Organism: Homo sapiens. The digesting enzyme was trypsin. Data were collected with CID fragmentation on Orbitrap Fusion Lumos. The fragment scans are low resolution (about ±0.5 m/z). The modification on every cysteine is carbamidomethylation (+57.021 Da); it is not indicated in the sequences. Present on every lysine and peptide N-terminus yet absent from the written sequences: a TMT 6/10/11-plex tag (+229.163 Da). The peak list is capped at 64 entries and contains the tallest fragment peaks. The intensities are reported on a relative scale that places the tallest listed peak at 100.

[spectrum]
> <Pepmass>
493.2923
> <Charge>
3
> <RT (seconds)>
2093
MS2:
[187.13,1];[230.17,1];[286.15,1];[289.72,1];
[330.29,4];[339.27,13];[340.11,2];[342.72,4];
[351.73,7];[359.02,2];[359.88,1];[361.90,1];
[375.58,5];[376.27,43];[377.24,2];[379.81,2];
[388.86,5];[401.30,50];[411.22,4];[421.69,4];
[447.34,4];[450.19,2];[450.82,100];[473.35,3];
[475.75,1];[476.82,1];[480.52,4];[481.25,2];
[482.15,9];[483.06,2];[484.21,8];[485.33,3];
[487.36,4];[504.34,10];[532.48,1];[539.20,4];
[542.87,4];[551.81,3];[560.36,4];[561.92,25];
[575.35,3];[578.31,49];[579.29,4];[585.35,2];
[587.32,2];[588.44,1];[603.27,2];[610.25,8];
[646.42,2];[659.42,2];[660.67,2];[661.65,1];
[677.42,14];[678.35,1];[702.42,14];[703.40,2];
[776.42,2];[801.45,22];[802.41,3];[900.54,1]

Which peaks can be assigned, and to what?
y1 at 376.27, y3 at 578.31, y4 at 677.42, y4²⁺ at 339.27, y5²⁺ at 388.86, b5 at 702.42, b5²⁺ at 351.73, b6 at 801.45, b6²⁺ at 401.30, b7 at 900.54, b7²⁺ at 450.82, b9²⁺ at 551.81, y2-H2O at 473.35, y3-H2O at 560.36, y5-H2O²⁺ at 379.81, b3-H2O at 484.21, b5-H2O²⁺ at 342.72, b9-H2O²⁺ at 542.87, a4 at 575.35, y1 13C at 377.24, b3-H2O 13C at 485.33, y3 13C at 579.29, y4 13C at 678.35, b5 13C at 703.40, b6 13C at 802.41

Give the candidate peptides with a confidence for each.
NASTVVVSDK
Probability: 0.99
Next best: none in contention

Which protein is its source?
Serine/threonine-protein phosphatase 1 regulatory subunit 10 (PPP1R10, Q96QC0), residues 226 to 235.

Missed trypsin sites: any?
None.

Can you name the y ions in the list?
y1, y3, y4 and y5.